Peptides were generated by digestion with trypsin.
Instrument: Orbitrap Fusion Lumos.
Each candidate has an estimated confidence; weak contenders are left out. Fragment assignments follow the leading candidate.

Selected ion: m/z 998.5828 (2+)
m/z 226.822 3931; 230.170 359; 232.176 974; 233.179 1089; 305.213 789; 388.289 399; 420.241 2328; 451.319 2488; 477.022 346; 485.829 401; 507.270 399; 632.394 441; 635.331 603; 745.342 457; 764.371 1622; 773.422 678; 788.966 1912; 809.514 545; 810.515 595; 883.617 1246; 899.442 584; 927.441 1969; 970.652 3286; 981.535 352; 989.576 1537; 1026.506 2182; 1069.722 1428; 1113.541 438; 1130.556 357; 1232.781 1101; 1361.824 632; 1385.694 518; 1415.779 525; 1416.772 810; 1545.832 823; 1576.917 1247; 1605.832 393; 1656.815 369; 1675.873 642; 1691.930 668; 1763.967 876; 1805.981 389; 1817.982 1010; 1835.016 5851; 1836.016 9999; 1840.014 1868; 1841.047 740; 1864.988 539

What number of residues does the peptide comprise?
Length: 9 residues.

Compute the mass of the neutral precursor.
1995.151 Da [(m/z − 1.00728) × 2].

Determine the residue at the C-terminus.
K, that is, lysine.

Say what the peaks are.
y1 +K(+304.21) = 451.319, y2 +K(+304.21) = 883.617, y3 +S = 970.652, y4 +V = 1069.722, y5 +Y = 1232.781, y6 +E = 1361.824, y8 +SQ = 1576.917, y8++ = 788.966, b1 +(+304.21)-D = 420.241, b2 +S = 507.270, b3 +Q = 635.331, b4 +E = 764.371, b5 +Y = 927.441, b6 +V = 1026.506, b7 +S = 1113.541, b8 +K(+304.21) = 1545.832, b8++ = 773.422, a5 = 899.442, precursor-H2O++ = 989.576, cleaved tag = 305.213

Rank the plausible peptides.
#1 (+304.21)-DSQEYVSK(+304.21)K(+304.21) [very high]

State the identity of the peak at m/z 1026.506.
The identity of the m/z 1026.506 peak is b6: the first 6 residues (DSQEYV), charge 1+.

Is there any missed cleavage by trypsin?
The number of missed sites is 1: after K8.

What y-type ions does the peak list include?
y1, y2, y3, y4, y5, y6 and y8.

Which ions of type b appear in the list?
b1, b2, b3, b4, b5, b6, b7 and b8.